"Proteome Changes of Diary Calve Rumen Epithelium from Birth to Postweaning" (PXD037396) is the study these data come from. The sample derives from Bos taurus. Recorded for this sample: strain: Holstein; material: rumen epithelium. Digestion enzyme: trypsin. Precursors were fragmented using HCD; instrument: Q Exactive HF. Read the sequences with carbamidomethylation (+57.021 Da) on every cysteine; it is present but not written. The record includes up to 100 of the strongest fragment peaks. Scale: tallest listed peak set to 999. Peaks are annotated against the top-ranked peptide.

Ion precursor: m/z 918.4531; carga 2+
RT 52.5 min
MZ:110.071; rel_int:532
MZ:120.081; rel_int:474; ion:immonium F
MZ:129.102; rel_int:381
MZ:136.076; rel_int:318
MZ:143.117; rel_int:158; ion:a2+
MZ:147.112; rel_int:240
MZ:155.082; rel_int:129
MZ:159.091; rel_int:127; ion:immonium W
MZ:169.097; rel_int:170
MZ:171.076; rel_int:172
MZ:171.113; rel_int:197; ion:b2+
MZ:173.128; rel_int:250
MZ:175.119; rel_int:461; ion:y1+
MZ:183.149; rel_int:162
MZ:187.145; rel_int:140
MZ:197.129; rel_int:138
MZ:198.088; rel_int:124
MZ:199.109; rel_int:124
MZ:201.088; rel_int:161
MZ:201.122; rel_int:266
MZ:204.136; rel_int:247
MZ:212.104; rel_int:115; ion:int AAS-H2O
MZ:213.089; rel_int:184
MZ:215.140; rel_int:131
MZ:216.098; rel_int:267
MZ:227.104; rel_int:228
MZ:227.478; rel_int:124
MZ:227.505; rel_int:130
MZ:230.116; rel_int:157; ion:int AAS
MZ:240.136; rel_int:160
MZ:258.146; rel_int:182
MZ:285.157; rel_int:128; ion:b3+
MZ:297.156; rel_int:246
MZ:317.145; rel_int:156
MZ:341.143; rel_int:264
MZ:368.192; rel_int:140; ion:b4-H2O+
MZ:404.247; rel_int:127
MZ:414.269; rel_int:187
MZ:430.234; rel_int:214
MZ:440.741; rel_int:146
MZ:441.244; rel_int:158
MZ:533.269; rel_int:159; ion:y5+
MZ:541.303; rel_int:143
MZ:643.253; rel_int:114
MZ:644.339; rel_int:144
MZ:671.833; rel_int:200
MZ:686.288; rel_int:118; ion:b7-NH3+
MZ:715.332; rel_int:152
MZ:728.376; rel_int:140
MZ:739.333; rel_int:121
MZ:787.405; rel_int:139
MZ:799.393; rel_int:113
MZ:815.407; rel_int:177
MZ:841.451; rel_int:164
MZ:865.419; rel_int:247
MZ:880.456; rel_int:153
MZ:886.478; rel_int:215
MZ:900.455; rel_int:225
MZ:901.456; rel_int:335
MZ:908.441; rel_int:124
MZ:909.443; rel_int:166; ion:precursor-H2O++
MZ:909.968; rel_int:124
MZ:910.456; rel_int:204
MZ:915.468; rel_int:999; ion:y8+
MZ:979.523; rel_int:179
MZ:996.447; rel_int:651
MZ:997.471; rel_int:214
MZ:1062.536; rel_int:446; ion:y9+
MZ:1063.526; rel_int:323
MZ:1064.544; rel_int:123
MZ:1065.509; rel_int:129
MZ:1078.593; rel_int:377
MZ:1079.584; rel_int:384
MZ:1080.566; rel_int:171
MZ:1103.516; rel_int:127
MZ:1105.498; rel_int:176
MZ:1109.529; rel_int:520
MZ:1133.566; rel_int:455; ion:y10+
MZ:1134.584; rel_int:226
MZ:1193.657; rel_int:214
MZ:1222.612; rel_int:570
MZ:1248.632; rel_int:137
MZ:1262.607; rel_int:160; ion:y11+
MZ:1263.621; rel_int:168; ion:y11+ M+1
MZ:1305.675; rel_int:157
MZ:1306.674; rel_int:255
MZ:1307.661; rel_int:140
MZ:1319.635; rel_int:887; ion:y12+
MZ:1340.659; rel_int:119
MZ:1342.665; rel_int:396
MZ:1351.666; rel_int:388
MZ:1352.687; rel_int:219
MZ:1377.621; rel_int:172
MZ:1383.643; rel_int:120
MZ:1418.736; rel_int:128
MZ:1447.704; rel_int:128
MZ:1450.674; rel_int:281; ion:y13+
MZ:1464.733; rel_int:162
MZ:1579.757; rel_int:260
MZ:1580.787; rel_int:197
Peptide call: GLNTMGEAFPVWEAASR - fairly high, 90%
Modified residues: none; Chemical formula: C81H122N22O25S; Share of listed intensity explained: 25%; Cleavages seen: 10 of 16; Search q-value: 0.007; From protein: Prominin 2 (PROM2, E1BM92); Protein positions: 382-398; Protein's organism: Bos taurus; Observed mass: 1834.892 Da